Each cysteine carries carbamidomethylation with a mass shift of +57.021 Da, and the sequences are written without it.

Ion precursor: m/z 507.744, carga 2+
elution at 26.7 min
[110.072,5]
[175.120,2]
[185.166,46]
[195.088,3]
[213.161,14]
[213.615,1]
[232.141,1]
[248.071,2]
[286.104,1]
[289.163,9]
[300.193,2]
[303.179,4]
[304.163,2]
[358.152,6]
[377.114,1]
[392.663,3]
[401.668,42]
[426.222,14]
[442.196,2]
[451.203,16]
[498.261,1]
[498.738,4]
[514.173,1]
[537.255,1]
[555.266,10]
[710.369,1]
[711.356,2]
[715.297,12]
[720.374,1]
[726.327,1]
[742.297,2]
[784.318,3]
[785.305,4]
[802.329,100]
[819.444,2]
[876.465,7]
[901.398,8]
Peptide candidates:
#1 LVSCEHGGR	very strong, 99%
Molecular formula: C40H67N15O14S | Calculated mass: 1013.4713 Da | Intensity explained: 93% | Backbone bonds with an ion: 8 of 8 | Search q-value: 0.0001
Interpreted peaks:
immonium H	110.072
y1	175.120
a2	185.166
int(HG)	195.088
b2	213.161
y4^2	213.615
y2	232.141
int(SC)	248.071
y3	289.163
b3	300.193
y6^2	358.152
int(SCE)	377.114
y7-H2O^2	392.663
y7^2	401.668
y4	426.222
y8-H2O^2	442.196
y8^2	451.203
prec-H2O^2	498.738
int(SCEH)	514.173
y5-H2O	537.255
y5	555.266
y6	715.297
b6	726.327
y7-H2O	784.318
y7-NH3	785.305
y7	802.329
y8	901.398

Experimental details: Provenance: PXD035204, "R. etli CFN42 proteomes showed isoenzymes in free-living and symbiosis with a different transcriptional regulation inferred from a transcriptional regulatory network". The sample was obtained from Rhizobium etli CFN 42. Experimental condition: strain: CFN42; material: free-living cells; setting: free-living culture; time: 6 h growth; medium: minimal medium with ammonium chloride and succinate. Digestion protease: trypsin. Peptides were fragmented with HCD and the spectra were recorded on LTQ.